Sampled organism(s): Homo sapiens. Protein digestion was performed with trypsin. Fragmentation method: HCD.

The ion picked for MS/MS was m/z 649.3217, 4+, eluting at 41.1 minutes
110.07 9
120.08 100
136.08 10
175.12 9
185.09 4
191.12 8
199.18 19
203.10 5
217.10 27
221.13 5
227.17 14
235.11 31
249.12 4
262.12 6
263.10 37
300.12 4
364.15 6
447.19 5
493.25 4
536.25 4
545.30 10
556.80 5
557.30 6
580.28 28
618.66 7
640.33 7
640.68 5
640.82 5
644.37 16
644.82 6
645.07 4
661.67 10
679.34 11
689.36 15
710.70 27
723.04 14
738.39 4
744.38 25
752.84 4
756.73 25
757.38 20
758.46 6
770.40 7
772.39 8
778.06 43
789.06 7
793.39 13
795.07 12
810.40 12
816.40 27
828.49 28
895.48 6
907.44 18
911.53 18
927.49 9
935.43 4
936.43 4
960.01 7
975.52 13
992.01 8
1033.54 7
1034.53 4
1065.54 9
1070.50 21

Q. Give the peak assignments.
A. {"y1 +R": 175.12, "y4 +QLE": 545.30, "y5 +V": 644.37, "y7 +AL": 828.49, "y8 +M[Oxidation]": 975.52, "y9^2+ +H": 556.80, "y13^2+": 770.40, "y16^2+ +SAR": 927.49, "y16^3+": 618.66, "y17^2+ +E": 992.01, "y17^3+": 661.67, "y18^2+ +F": 1065.54, "y18^3+": 710.70, "y19^3+ +T": 744.38, "y20^3+ +T": 778.06, "y21^3+ +D": 816.40, "b2 +FD": 263.10, "b3 +T": 364.15, "y8-CH4SO": 911.53, "y16-CH4SO^2+": 895.48, "y17-CH4SO^2+": 960.01, "y18-CH4SO^2+": 1033.54, "b4-H2O": 447.19, "a2": 235.11, "p-H2O^4+": 644.82, "p-NH3^4+": 645.07, "int. TT-H2O": 185.09, "int. TT": 203.10, "int. TF-CO": 221.13, "int. TF": 249.12, "H immonium": 110.07, "F immonium": 120.08, "y9^2+ 13C": 557.30}

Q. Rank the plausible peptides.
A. FDTTFESARPTQTHM[Oxidation]ALVQLER
Est. probability: 99%

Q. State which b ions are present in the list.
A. b2 and b3.

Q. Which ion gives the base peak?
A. m/z 120.08: F immonium, the immonium ion of phenylalanine.